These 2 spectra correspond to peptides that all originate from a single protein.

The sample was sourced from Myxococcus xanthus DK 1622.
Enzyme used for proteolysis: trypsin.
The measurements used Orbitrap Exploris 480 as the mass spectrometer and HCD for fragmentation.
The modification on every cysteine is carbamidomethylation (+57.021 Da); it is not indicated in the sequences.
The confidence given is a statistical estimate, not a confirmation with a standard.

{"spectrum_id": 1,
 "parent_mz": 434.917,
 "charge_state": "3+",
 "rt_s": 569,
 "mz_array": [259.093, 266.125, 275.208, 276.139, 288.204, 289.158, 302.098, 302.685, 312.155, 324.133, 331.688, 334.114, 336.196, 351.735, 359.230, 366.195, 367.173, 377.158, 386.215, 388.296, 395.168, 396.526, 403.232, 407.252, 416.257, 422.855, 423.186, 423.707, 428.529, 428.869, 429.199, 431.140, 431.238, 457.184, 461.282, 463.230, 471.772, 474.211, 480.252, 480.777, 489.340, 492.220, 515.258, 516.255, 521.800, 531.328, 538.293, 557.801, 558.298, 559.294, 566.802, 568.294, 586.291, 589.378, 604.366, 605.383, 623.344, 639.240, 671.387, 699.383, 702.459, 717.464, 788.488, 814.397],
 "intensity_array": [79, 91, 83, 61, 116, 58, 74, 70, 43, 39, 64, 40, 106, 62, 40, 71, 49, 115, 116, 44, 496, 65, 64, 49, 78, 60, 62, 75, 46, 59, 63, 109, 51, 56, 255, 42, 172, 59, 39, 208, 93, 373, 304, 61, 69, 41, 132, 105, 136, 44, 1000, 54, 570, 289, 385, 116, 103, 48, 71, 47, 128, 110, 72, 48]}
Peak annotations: 275.21 y2, 388.30 y3, 489.34 y4, 604.37 y5, 302.69 y5++, 717.46 y6, 359.23 y6++, 788.49 y7, 386.22 b3, 515.26 b4, 586.29 b5, 699.38 b6, 814.40 b7, 568.29 b5-H2O, 558.30 a5, 671.39 a6, 429.20 internal EAID
Top hit: RQTEAIDTLKK
Estimated probability: 99%
Close rivals: none in contention
Apparently also in the isolation window: AHGEPLGDEEIKGTKR [z=4] - 266.13 b3, 395.17 b4, 461.28 y4, 492.22 b5, 589.38 y5, 702.46 y6

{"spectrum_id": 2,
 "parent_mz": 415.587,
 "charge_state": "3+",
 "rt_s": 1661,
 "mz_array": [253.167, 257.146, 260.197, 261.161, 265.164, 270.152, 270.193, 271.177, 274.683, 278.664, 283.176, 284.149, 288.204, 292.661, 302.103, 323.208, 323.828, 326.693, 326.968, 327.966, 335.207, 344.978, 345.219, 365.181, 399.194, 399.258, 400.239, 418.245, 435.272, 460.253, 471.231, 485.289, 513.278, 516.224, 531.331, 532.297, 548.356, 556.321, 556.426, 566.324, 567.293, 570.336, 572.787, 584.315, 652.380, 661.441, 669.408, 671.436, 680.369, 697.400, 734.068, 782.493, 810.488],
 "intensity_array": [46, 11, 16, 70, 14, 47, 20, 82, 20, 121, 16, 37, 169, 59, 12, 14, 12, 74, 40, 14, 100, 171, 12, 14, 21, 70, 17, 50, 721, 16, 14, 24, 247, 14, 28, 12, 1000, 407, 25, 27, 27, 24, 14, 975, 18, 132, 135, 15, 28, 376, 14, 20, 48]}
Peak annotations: 288.20 y2, 435.27 y3, 548.36 y4, 274.68 y4++, 661.44 y5, 270.19 b2, 513.28 b4, 257.15 b4++, 584.32 b5, 292.66 b5++, 697.40 b6, 810.49 b7, 271.18 y2-NH3, 418.25 y3-NH3, 531.33 y4-NH3, 253.17 b2-NH3, 567.29 b5-NH3, 284.15 b5-NH3++, 680.37 b6-NH3, 556.32 a5, 669.41 a6, 782.49 a7, 261.16 internal LF, 471.23 internal RENA
Top hit: IRENALLFLR
Estimated probability: 99%
Close rivals: none in contention

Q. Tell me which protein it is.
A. DUF262 domain-containing protein (MXAN_0599, Q1DEQ6).

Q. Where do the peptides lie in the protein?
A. IRENALLFLR (164-173), RQTEAIDTLKK (545-555).

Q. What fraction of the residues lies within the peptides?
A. They cover 21 of 560 residues (4%).